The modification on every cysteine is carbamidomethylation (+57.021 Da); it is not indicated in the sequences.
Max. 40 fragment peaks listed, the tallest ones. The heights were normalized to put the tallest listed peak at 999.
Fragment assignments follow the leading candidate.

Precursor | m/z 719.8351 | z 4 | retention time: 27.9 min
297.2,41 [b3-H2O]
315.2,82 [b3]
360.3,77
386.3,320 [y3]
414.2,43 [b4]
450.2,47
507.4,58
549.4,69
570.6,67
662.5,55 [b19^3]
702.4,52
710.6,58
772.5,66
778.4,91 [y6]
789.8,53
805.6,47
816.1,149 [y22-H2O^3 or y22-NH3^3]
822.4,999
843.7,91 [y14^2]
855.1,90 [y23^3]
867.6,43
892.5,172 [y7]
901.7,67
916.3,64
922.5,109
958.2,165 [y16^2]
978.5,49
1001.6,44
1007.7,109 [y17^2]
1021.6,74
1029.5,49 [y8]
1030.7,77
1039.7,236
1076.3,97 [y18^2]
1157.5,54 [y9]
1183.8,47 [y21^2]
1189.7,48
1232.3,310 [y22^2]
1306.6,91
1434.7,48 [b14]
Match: ISNVPGSAHVIDEDGLDQHNYNDPNR
Match probability: 0.99
Mods: none | Chemical formula: C120H182N38O45 | Calculated mass: 2875.3121 Da | Precursor mass error: -0.3 ppm | Share of listed intensity explained: 45% | Bonds covered: 13 of 25 | Observed mass: 2875.311 Da

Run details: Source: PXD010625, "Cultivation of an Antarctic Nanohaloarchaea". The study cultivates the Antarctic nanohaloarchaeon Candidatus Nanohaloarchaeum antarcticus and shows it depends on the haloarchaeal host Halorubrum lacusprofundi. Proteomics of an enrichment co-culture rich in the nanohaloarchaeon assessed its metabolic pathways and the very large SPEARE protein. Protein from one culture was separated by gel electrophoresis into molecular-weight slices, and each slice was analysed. Recorded for this sample: run type: fraction series; organism: Candidatus Nanohaloarchaeum antarcticus with Halorubrum lacusprofundi (enrichment co-culture); material: cells (whole cell protein extract); extract: SDS-PAGE gel slice, in-gel trypsin digest; fraction: gel slice 95-175 kDa. Digested with trypsin. Instrument = Orbitrap Fusion Lumos. Fragment masses are of low resolution, good to about 0.5 m/z.